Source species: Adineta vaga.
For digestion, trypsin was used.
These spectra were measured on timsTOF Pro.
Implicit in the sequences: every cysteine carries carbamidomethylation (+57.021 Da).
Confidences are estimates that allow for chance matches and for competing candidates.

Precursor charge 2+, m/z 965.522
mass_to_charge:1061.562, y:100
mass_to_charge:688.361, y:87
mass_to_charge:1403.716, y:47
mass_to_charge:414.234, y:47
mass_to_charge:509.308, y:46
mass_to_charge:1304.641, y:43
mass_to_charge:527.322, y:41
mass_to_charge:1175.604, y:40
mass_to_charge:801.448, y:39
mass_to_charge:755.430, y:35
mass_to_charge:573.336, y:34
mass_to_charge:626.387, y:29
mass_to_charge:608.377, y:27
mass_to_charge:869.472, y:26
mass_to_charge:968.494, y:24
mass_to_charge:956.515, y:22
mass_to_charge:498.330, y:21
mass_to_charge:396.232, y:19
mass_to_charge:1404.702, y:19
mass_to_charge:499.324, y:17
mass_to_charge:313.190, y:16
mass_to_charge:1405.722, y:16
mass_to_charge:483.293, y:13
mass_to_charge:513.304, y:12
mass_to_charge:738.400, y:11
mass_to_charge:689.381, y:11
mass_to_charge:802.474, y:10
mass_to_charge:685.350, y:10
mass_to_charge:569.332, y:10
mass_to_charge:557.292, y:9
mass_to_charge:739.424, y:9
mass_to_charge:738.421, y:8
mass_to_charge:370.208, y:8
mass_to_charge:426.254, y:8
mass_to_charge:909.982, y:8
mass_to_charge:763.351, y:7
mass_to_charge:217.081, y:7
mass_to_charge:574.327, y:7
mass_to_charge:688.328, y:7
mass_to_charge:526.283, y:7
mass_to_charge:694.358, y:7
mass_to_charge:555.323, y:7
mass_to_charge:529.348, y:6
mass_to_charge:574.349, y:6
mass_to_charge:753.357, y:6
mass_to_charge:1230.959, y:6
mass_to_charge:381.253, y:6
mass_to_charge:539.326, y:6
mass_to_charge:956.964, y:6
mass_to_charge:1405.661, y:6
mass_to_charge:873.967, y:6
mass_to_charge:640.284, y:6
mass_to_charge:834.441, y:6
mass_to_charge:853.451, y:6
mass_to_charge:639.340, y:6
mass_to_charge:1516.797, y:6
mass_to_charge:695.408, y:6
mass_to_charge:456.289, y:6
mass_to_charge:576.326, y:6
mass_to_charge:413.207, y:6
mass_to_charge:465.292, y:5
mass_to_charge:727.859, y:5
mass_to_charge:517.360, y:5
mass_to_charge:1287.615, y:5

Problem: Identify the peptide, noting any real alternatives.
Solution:
  LAQTIVENPYLN(+0.98)GEVIR	confident, 98%

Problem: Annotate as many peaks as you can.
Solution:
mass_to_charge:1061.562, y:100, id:y9
mass_to_charge:688.361, y:87, id:y6
mass_to_charge:1403.716, y:47, id:y12
mass_to_charge:414.234, y:47, id:b4
mass_to_charge:509.308, y:46, id:b5-H2O
mass_to_charge:1304.641, y:43, id:y11
mass_to_charge:527.322, y:41, id:b5
mass_to_charge:1175.604, y:40, id:y10
mass_to_charge:801.448, y:39, id:y7
mass_to_charge:755.430, y:35, id:b7
mass_to_charge:573.336, y:34, id:y5
mass_to_charge:626.387, y:29, id:b6
mass_to_charge:608.377, y:27, id:b6-H2O
mass_to_charge:869.472, y:26, id:b8
mass_to_charge:968.494, y:24, id:?
mass_to_charge:956.515, y:22, id:precursor-H2O++
mass_to_charge:498.330, y:21, id:?
mass_to_charge:396.232, y:19, id:?
mass_to_charge:1404.702, y:19, id:?
mass_to_charge:499.324, y:17, id:a5
mass_to_charge:313.190, y:16, id:b3
mass_to_charge:1405.722, y:16, id:?
mass_to_charge:483.293, y:13, id:?
mass_to_charge:513.304, y:12, id:?
mass_to_charge:738.400, y:11, id:b7-NH3
mass_to_charge:689.381, y:11, id:?
mass_to_charge:802.474, y:10, id:?
mass_to_charge:685.350, y:10, id:?
mass_to_charge:569.332, y:10, id:?
mass_to_charge:557.292, y:9, id:?
mass_to_charge:739.424, y:9, id:?
mass_to_charge:738.421, y:8, id:?
mass_to_charge:370.208, y:8, id:?
mass_to_charge:426.254, y:8, id:?
mass_to_charge:909.982, y:8, id:?
mass_to_charge:763.351, y:7, id:?
mass_to_charge:217.081, y:7, id:?
mass_to_charge:574.327, y:7, id:?
mass_to_charge:688.328, y:7, id:?
mass_to_charge:526.283, y:7, id:?
mass_to_charge:694.358, y:7, id:?
mass_to_charge:555.323, y:7, id:y5-H2O
mass_to_charge:529.348, y:6, id:?
mass_to_charge:574.349, y:6, id:?
mass_to_charge:753.357, y:6, id:?
mass_to_charge:1230.959, y:6, id:?
mass_to_charge:381.253, y:6, id:?
mass_to_charge:539.326, y:6, id:?
mass_to_charge:956.964, y:6, id:?
mass_to_charge:1405.661, y:6, id:?
mass_to_charge:873.967, y:6, id:?
mass_to_charge:640.284, y:6, id:?
mass_to_charge:834.441, y:6, id:?
mass_to_charge:853.451, y:6, id:?
mass_to_charge:639.340, y:6, id:?
mass_to_charge:1516.797, y:6, id:y13
mass_to_charge:695.408, y:6, id:?
mass_to_charge:456.289, y:6, id:?
mass_to_charge:576.326, y:6, id:?
mass_to_charge:413.207, y:6, id:?
mass_to_charge:465.292, y:5, id:?
mass_to_charge:727.859, y:5, id:?
mass_to_charge:517.360, y:5, id:?
mass_to_charge:1287.615, y:5, id:y11-NH3

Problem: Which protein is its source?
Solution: Glycosyl hydrolase family 13 catalytic domain-containing protein (EDS130_LOCUS19679, A0A814NK98, Adineta ricciae), residues 519 to 535; number of other genes with the same peptide: 11.